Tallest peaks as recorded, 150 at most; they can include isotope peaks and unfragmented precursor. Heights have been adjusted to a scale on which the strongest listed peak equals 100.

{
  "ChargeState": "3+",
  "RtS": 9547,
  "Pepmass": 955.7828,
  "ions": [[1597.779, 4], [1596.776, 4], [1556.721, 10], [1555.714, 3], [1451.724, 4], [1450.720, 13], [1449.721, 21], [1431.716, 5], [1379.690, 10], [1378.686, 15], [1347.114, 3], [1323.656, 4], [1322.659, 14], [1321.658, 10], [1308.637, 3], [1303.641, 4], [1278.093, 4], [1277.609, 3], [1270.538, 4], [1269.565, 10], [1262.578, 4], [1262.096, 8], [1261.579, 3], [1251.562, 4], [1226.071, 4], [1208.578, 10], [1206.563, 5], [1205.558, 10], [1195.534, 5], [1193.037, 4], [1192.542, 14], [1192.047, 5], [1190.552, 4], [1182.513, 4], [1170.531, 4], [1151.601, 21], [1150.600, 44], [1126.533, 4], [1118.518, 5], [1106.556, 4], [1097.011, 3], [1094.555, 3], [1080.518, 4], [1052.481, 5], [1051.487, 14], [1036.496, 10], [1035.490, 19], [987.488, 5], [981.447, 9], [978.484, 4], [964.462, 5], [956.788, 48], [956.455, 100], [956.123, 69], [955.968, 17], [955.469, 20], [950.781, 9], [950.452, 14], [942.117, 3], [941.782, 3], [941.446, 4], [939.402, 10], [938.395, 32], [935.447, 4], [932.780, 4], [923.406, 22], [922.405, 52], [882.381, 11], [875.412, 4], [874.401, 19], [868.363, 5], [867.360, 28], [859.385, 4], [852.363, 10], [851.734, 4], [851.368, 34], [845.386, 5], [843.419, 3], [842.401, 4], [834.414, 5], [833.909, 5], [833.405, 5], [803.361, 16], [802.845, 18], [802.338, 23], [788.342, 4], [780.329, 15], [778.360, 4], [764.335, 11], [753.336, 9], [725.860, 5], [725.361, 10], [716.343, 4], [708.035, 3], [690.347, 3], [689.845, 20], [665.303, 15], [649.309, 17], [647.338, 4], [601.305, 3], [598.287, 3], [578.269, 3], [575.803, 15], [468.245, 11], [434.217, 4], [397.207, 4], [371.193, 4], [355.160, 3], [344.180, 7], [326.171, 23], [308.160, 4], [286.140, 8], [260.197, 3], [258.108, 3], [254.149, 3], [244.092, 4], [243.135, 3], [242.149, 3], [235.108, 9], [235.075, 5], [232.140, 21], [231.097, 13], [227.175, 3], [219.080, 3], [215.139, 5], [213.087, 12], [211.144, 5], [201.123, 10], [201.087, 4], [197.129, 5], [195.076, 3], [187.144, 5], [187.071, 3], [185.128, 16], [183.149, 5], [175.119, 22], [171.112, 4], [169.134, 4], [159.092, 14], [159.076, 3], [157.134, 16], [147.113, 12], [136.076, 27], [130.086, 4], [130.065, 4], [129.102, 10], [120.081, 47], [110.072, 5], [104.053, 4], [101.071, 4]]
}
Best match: ETIAAEDILHDLGAFSMISSDSQAMGR - very likely
Modifications: none
Chemical formula: C120H193N33O44S2
Theoretical neutral mass: 2864.3321 Da
Mass error: -1.9 ppm
Intensity explained: 39%
Neutral mass: 2864.327 Da
Order taken from the database: E1-T2, E6-I8, L9-D11, S22-Q23, A24-M25
Peaks accounted for: 101.071 [imm(Q)], 104.053 [imm(M)], 110.072 [imm(H)], 120.081 [imm(F)], 157.134 [internal IA-CO], 171.112 [internal LG], 175.119 [y1], 185.128 [internal IA], 187.144 [internal TI-CO], 197.129 [internal TI-H2O], 201.087 [internal AE], 201.123 [internal IS], 213.087 [b2-H2O], 215.139 [internal TI], 219.080 [internal SM], 227.175 [internal IL], 231.097 [b2], 232.140 [y2], 235.108 [internal FS], 242.149 [internal LGA], 286.140 [internal DLG], 326.171 [b3-H2O], 344.180 [b3], 397.207 [b4-H2O], 434.217 [y4], 468.245 [b5-H2O], 649.309 [y6], 689.845 [b13++], 690.347 [b13++ isotope], 725.361 [b14++], 725.860 [b14++ isotope], 764.335 [y7], 833.405 [b16-H2O++], 833.909 [b16-H2O++ isotope], 834.414 [b16-H2O++ 2nd isotope], 842.401 [b16++], 843.419 [b8], 851.368 [y8], 938.395 [y9], 939.402 [y9 isotope], 964.462 [b18++], 1051.487 [y10], 1182.513 [y11], 1190.552 [y22++], 1208.578 [b11], 1226.071 [y23++], 1251.562 [y12-H2O], 1261.579 [y24++], 1269.565 [y12], 1303.641 [b12-H2O], 1321.658 [b12], 1322.659 [b12 isotope], 1323.656 [b12 2nd isotope], 1378.686 [b13], 1379.690 [b13 isotope], 1431.716 [b14-H2O], 1449.721 [b14], 1450.720 [b14 isotope], 1451.724 [b14 2nd isotope], 1596.776 [b15], 1597.779 [b15 isotope]

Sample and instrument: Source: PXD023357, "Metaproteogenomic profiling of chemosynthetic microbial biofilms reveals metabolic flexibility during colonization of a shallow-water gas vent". Protein cleavage by trypsin.